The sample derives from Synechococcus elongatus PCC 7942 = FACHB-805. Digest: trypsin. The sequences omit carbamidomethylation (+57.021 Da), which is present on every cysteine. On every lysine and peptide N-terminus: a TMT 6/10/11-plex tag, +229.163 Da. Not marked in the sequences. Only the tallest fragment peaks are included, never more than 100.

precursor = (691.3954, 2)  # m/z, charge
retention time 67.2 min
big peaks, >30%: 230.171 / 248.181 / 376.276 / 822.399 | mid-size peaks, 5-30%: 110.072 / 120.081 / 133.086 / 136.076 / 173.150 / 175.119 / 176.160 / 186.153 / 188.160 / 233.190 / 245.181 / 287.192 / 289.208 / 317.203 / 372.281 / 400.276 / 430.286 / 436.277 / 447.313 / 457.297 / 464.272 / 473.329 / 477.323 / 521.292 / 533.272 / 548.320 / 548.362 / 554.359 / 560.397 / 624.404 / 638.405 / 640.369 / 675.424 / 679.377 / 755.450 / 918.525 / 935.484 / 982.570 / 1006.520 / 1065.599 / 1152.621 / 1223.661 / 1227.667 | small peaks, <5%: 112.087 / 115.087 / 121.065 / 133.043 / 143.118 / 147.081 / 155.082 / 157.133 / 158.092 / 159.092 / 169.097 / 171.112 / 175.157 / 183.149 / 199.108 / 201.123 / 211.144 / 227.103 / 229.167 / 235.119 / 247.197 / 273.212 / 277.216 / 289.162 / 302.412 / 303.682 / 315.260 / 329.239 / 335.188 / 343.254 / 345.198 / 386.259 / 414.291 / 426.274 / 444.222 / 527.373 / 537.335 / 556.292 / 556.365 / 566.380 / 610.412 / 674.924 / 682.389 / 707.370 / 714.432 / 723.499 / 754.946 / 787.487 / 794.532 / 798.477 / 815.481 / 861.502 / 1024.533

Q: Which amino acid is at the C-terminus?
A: Lysine, written K.

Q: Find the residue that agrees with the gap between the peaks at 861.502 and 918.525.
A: That is a gap of 57.023, so it matches glycine (G) (residue mass 57.021).

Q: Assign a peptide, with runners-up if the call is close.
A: {"SFGWDLAK": "99%"}

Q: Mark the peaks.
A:
230.171 tag ion
376.276 y1
822.399 b5
560.397 y3
317.203 b1
447.313 y2
120.081 F immonium
521.292 b3
675.424 y4
935.484 b6
918.525 y6
679.377 a4
464.272 b2
289.208 a1
430.286 y2-NH3
436.277 a2
1065.599 y7
1006.520 b7
159.092 W immonium
861.502 y5
707.370 b4
682.389 p-H2O++

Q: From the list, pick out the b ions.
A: b1, b2, b3, b4, b5, b6 and b7.

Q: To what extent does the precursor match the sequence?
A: Theoretical m/z 691.3976; mass error -3.2 ppm.